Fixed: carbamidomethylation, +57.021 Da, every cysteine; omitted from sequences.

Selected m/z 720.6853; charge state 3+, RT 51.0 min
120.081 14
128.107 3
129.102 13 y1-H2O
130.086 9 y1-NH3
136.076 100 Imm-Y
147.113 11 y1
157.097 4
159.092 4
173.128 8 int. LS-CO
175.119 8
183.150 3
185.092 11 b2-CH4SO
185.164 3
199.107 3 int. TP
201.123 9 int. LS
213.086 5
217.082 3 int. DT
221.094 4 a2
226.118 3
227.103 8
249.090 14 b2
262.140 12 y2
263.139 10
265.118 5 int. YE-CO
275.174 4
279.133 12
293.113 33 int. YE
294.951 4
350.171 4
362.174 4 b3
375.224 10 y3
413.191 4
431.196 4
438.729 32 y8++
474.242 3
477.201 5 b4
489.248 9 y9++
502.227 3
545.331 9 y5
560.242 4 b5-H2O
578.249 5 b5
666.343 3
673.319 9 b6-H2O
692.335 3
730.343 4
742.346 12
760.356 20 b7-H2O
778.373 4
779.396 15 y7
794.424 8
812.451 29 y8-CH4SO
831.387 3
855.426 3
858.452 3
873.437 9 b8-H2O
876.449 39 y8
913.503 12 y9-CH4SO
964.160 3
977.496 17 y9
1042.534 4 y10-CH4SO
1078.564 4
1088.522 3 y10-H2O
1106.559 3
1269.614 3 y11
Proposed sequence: M[Oxidation]TLDTLSIYETPSM[Oxidation]GLLDK
Reliability: 0.99
Chemical formula: C93H154N20O34S2
Calculated mass: 2159.0378 Da
Precursor mass error: -1.7 ppm
Cleavages seen: 12 of 18
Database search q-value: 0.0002
Measured neutral mass: 2159.034 Da
Order taken from the database: M1-T2, L6-I8, Y9-E10, S13-M14, G15-L16

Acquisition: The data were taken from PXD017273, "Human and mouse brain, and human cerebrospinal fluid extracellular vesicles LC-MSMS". The study's record names Homo sapiens and Mus musculus. Sample details: material: cerebrospinal fluid extracellular vesicles; extract: phosphatidylserine affinity capture (MagCapture), in-gel digestion. The protein sample was treated with trypsin for digestion. How were the spectra acquired? On Q Exactive HF, using HCD.